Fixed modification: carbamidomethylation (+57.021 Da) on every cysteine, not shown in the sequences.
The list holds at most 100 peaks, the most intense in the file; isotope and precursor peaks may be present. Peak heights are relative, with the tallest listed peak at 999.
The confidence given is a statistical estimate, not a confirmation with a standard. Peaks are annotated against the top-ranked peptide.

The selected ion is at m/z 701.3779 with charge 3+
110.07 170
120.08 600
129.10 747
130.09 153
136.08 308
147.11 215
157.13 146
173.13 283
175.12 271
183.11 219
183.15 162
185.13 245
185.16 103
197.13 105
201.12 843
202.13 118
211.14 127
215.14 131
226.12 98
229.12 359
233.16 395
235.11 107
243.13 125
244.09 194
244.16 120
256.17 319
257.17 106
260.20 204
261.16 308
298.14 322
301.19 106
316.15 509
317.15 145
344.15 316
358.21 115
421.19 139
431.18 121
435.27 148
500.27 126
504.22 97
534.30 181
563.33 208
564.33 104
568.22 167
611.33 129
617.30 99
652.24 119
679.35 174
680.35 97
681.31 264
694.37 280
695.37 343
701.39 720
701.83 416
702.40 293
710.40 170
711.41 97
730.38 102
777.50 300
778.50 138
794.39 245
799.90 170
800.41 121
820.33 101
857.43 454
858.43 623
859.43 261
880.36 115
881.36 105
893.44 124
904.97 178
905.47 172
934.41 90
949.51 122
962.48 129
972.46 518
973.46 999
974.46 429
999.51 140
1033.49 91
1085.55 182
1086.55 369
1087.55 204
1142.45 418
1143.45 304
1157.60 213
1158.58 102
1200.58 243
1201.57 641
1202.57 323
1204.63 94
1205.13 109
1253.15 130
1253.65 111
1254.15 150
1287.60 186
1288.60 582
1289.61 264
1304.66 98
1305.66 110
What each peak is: 147.11 = y1, 421.19 = y3, 568.22 = y4, 681.31 = y5, 794.39 = y6, 893.44 = y7, 261.16 = b2, 611.33 = b5, 710.40 = b6, 129.10 = y1-H2O, 130.09 = y1-NH3, 504.22 = y4-CH4SO, 617.30 = y5-CH4SO, 949.51 = b8-H2O, 233.16 = a2, 695.37 = p-H2O+++, 110.07 = immonium H, 120.08 = immonium F, 711.41 = b6 iso1
Top candidate: FLVHNVKELEVLLM[Oxidation]CNK
Confidence: 99%
Chemical formula: C94H156N24O26S2; Calculated mass: 2101.1064 Da; Backbone bonds with an ion: 9 of 16; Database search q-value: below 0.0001; Organism: Homo sapiens; Residues whose order the peaks leave open: F1-L2, V3-N5, K7-E10, C15-N16
Likely also present: LSDLDYMQFIR (2+), giving 175.12 = y1, 201.12 = b2, 316.15 = b3, 435.27 = y3, 563.33 = y4, 694.37 = y5, 857.43 = y6, 972.46 = y7, 1085.55 = y8, 1287.60 = y10

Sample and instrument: Derived from Homo sapiens. The proteins underwent trypsin digestion. Measured on Orbitrap Fusion Lumos (HCD).